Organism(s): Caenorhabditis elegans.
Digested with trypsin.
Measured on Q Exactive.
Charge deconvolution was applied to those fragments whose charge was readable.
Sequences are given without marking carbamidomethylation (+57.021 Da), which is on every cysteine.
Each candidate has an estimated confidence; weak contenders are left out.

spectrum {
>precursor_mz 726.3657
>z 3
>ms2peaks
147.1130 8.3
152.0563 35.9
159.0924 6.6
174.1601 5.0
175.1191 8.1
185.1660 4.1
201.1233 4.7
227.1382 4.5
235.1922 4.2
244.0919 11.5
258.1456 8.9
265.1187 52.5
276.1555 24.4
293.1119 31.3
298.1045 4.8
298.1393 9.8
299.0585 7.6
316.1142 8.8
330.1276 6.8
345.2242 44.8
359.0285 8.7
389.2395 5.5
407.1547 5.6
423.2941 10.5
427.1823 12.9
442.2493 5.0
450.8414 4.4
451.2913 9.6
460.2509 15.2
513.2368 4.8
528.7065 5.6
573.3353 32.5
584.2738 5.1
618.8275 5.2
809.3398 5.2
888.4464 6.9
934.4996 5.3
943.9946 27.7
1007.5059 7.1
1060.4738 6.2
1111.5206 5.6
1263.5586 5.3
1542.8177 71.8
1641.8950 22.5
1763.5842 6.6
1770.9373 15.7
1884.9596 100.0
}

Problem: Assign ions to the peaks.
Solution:
1884.9596 → y17
1542.8177 → y14
265.1187 → a2
345.2242 → y3
573.3353 → y5
293.1119 → b2
1641.8950 → y15
1770.9373 → y16
460.2509 → y4
244.0919 → internal-EN
316.1142 → internal-EAD
175.1191 → y1
1007.5059 → y18(2+)
888.4464 → y8
407.1547 → b3
298.1045 → internal-EAD-H2O

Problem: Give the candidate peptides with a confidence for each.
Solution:
#1 YENEVALRQSVEADIN(deam)GLR [99%]

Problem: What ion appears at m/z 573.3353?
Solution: The ion y5 gives the peak at m/z 573.3353; it corresponds to the last 5 residues (INGLR), charge 1+.

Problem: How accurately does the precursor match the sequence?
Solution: Compared with the calculated m/z (726.3660), the error amounts to -0.3 ppm.

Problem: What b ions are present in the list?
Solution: b2 and b3.